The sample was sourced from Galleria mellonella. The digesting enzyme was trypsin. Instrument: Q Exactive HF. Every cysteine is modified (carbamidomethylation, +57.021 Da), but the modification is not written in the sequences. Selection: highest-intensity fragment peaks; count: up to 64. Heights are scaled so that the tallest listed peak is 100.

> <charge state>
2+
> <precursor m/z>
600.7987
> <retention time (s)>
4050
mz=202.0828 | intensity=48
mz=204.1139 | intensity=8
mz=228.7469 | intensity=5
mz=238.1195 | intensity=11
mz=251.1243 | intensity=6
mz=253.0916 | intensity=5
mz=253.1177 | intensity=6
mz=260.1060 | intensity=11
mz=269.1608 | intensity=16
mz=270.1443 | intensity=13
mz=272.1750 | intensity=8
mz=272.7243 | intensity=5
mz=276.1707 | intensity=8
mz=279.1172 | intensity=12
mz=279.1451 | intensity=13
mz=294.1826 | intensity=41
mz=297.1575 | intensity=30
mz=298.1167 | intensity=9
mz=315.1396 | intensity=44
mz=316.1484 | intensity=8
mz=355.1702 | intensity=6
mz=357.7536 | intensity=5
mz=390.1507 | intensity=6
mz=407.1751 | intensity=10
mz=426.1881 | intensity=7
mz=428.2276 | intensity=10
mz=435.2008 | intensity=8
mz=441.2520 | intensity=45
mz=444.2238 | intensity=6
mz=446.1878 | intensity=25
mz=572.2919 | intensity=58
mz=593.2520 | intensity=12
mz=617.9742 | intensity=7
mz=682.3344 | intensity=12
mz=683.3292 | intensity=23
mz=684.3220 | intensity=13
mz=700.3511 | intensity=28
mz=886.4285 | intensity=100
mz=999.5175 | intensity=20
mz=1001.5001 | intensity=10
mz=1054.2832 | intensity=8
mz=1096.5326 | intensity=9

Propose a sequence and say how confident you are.
NSIWQMFFK (very strong, 99%)

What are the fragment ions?
202.0828 (b2), 251.1243 (int MF-CO), 260.1060 (int QM), 276.1707 (y2-H2O), 279.1172 (int MF), 294.1826 (y2), 297.1575 (b3-H2O), 407.1751 (int QMF), 426.1881 (int MFF), 428.2276 (int IWQ), 441.2520 (y3), 446.1878 (int WQM), 572.2919 (y4), 593.2520 (int WQMF), 683.3292 (y5-NH3), 700.3511 (y5), 886.4285 (y6), 999.5175 (y7)

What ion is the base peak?
The peak at m/z 886.4285 is assigned to y6, which represents the last 6 residues (WQMFFK), charge 1+.

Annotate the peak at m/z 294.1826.
Ion: y2. m/z: 294.1826. Corresponds to the last 2 residues (FK), charge 1+.

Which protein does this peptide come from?
Ommochrome-binding protein-like (LOC113515377, A0A6J1WT18), residues 125 to 133.

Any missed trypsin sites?
No site was missed.